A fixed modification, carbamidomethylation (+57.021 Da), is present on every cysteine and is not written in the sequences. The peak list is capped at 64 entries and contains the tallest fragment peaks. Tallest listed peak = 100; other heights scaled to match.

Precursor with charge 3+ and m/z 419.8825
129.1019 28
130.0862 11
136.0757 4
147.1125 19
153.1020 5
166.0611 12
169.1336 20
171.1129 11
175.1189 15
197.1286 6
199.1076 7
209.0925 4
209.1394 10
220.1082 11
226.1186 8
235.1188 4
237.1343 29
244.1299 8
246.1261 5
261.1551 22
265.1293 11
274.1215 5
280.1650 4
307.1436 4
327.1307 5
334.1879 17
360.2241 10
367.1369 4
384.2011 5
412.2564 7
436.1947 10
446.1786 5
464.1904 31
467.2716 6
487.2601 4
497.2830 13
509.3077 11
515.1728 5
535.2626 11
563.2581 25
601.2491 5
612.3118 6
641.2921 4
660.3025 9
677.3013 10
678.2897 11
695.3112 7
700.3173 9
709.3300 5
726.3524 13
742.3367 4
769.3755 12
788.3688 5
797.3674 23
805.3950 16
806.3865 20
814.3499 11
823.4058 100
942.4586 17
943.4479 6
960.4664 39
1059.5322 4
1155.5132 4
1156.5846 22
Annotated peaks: y1 +K 147.1125, y2 +N 261.1551, y3 +V 360.2241, y4 +H 497.2830, y5 +D 612.3118, y6 +N 726.3524, y7 +P 823.4058, y8 +H 960.4664, y9 +V 1059.5322, y10 +P 1156.5846, b2 +TP 199.1076, y1-H2O 129.1019, y1-NH3 130.0862, y2-NH3 244.1299, y6-NH3 709.3300, y7-H2O 805.3950, y7-NH3 806.3865, y8-H2O 942.4586, b3-H2O 280.1650, a2 171.1129, internal PV-CO 169.1336, internal PV 197.1286, internal VH-CO 209.1394, internal HP 235.1188, internal VH 237.1343, internal PND 327.1307, internal PVH 334.1879, internal NDH 367.1369, internal HPND 464.1904, internal PNDHV 563.2581, internal PNDHVN 677.3013
Putative peptide: TPVHPNDHVNK, confident
Molecular formula: C54H84N18O17; Error: -0.4 ppm; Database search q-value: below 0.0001; Measured neutral mass: 1256.626 Da; Order not shown by the fragments: none

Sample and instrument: Experimental condition: organism: Cuerna striata; material: spermatostyles (pooled from several males); extract: SDS-PAGE gel slice, in-gel tryptic digest; fraction: gel slice 2. Protein digestion was performed with trypsin. Tandem mass spectra were obtained on Orbitrap Fusion Lumos.